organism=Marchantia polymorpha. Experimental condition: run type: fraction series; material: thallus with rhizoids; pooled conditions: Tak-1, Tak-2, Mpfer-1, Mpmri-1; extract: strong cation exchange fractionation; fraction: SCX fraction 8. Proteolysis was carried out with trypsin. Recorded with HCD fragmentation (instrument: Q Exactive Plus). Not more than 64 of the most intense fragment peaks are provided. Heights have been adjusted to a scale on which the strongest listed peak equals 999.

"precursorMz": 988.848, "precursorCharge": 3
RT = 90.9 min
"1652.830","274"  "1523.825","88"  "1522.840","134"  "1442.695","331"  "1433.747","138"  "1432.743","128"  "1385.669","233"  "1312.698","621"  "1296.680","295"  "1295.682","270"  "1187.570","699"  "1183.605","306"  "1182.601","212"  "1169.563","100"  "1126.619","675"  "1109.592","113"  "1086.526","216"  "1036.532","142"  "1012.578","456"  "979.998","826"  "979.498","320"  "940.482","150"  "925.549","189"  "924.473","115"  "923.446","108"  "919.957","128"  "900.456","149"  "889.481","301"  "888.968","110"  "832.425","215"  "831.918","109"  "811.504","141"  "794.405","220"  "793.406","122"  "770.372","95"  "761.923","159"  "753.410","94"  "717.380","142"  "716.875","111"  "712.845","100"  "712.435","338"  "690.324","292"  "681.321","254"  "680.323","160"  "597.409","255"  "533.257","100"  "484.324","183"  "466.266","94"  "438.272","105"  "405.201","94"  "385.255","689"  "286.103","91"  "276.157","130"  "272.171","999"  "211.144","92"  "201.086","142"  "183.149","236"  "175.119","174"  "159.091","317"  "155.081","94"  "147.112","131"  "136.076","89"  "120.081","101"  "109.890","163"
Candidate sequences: {"DSTMVRPLGETPTGPIWNSNVDLVIPR": "confident"}
Molecular formula: C130H210N36O41S | Monoisotopic mass: 2963.5175 Da | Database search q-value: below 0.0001 | Source protein: Uncharacterized protein (AXG93_4875s1300, A0A176WMN6) | Protein positions: 28-54 | Neutral mass: 2963.522 Da
What each peak is:
ion	m/z
y1	175.12
y2	272.17
y3	385.26
y4	484.32
y5	597.41
y6	712.44
y7	811.50
y8	925.55
y9	1012.58
y10	1126.62
y11	1312.70
y13	1522.84
y13^2+	761.92
y16^2+	889.48
b6	690.32
b8	900.46
b10	1086.53
b11	1187.57
b13	1385.67
b14	1442.70
b15^2+	770.37
b16	1652.83
b17^2+	919.96
y10-17	1109.59
y11-17	1295.68
y13-17^2+	753.41
b3-18	286.10
b11-18	1169.56
b14-18^2+	712.85
internal GP	155.08
internal PL-28	183.15
internal PL	211.14
internal PTGPI	466.27
imm(W)	159.09
Probably mixed in: EAITEHIELFLFQEEK/2 at m/z 988.51, with y1 147.11, b2 201.09, y2 276.16, y4 533.26, y5 680.32, b6 681.32, y6 793.41, b7 794.41, b8 923.45, y7 940.48, b9 1036.53, y9 1182.60, b10 1183.61, b11 1296.68, y11 1432.74